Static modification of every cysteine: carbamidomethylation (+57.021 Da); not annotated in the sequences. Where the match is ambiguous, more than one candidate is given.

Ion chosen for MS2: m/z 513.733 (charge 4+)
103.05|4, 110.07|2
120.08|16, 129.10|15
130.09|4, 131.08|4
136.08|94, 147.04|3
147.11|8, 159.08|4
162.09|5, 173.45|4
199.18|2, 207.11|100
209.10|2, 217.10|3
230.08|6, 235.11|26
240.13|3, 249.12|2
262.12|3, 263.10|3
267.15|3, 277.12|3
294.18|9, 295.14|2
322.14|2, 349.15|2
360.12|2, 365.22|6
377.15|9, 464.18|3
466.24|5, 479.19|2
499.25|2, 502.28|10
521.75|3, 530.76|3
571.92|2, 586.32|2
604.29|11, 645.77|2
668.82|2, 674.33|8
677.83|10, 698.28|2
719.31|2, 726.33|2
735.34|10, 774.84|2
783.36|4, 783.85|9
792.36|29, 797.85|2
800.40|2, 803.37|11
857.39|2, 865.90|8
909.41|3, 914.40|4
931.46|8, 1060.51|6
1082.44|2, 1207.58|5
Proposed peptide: YASFNDFFEKEGDHAFK, very high
PTMs: none; Molecular formula: C96H126N22O29; Explained intensity: 92%; Backbone bonds with an ion: 14 of 16; Source protein: NrfI-like protein (SMUL_0644, A0AA86AJZ5); Protein positions: 591-607; Observed mass: 2050.903 Da
Fragment assignments:
* 147.11 = y(1)
* 294.18 = y(2)
* 365.22 = y(3)
* 502.28 = y(4)
* 674.33 = y(6)
* 803.37 = y(7)
* 931.46 = y(8)
* 466.24 = y(8)(2+)
* 1060.51 = y(9)
* 530.76 = y(9)(2+)
* 1207.58 = y(10)
* 604.29 = y(10)(2+)
* 677.83 = y(11)(2+)
* 735.34 = y(12)(2+)
* 792.36 = y(13)(2+)
* 865.90 = y(14)(2+)
* 909.41 = y(15)(2+)
* 235.11 = b(2)
* 322.14 = b(3)
* 698.28 = b(6)
* 129.10 = y(1)-18
* 130.09 = y(1)-17
* 521.75 = y(9)-18(2+)
* 668.82 = y(11)-18(2+)
* 726.33 = y(12)-18(2+)
* 783.36 = y(13)-18(2+)
* 783.85 = y(13)-17(2+)
* 857.39 = y(14)-17(2+)
* 217.10 = b(2)-18
* 207.11 = a(2)
* 131.08 = internal AS-28
* 159.08 = internal AS
* 209.10 = internal HA
* 230.08 = internal ND
* 249.12 = internal FE-28
* 262.12 = internal FN
* 263.10 = internal DF
* 267.15 = internal FF-28
* 277.12 = internal FE
* 295.14 = internal FF
* 349.15 = internal SFN
* 377.15 = internal FND
* 464.18 = internal SFND
* 110.07 = imm H
* 120.08 = imm F
* 136.08 = imm Y

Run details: Species in the dataset: Sulfurospirillum multivorans and Sulfurospirillum cavolei NBRC 109482. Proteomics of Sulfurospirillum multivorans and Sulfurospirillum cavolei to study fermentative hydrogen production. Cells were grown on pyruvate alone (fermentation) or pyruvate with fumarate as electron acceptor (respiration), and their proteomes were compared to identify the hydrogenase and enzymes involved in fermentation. The sample: material: cells; extract: crude extract, short SDS gel cleanup. Proteolytic enzyme: trypsin. Fragment spectra were generated by HCD and measured on Orbitrap Fusion.